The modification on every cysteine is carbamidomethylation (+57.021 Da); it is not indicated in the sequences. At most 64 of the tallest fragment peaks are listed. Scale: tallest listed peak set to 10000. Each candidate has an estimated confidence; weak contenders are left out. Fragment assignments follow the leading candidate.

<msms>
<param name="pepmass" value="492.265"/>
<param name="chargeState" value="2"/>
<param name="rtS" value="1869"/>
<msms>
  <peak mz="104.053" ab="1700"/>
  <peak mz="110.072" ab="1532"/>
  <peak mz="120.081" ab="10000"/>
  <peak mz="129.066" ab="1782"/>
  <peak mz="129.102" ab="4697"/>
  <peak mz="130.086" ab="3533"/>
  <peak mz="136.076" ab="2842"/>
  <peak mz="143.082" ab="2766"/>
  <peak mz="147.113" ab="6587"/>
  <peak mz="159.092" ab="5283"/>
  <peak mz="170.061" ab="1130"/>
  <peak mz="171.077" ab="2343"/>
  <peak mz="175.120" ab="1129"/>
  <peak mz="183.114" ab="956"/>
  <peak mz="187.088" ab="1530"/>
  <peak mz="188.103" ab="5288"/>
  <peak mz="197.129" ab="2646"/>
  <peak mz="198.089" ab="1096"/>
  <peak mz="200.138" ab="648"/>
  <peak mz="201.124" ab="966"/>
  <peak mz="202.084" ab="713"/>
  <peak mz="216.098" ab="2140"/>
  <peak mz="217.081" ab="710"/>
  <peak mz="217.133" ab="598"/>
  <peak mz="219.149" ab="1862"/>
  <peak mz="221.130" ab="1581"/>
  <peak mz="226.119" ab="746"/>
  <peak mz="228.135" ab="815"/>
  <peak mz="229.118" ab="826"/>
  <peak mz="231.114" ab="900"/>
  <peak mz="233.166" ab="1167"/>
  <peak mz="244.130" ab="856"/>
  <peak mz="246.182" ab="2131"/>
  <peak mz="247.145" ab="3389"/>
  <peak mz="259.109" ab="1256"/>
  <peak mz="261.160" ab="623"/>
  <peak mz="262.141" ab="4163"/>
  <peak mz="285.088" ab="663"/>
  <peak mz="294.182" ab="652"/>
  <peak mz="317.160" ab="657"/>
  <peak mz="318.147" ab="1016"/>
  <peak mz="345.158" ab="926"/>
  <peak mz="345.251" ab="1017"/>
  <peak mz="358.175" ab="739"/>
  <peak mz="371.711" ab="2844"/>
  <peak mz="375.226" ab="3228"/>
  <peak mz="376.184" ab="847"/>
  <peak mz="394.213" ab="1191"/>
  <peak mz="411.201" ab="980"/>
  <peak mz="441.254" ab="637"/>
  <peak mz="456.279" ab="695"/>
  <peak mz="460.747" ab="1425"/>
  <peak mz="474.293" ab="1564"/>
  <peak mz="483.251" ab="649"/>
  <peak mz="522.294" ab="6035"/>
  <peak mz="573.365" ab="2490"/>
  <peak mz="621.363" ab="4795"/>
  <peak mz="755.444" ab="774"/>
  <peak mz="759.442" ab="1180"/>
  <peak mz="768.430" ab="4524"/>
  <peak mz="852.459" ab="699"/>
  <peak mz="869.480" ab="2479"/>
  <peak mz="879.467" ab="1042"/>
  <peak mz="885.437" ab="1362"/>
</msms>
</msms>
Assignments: 147.11 = y1; 262.14 = y2; 375.23 = y3; 522.29 = y4; 621.36 = y5; 768.43 = y6; 869.48 = y7; 216.10 = b2; 129.10 = y1-H2O; 130.09 = y1-NH3; 244.13 = y2-H2O; 852.46 = y7-NH3; 198.09 = b2-H2O; 345.16 = b3-H2O; 188.10 = a2; 201.12 = int(LD-CO); 219.15 = int(FV-CO); 229.12 = int(LD); 233.17 = int(FL-CO); 247.15 = int(FV); 261.16 = int(FL); 394.21 = int(FVF); 120.08 = imm(F)
Call: NTFVFLDK
Posterior probability: 99%
Could also be: none
Matched intensity: 56%

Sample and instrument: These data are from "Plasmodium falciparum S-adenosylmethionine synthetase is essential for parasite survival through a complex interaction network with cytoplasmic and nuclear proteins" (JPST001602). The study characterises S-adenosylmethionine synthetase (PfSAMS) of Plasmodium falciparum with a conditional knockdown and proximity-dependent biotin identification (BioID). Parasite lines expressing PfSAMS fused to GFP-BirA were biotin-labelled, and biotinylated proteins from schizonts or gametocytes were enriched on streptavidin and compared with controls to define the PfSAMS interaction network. Recorded for this sample: organism: Plasmodium falciparum; strain: NF54; extract: streptavidin pull-down of biotinylated proteins; method: nanoLC-MS/MS Orbitrap Exploris 480 DDA positive mode. The digest was prepared with trypsin. Fragmentation | HCD.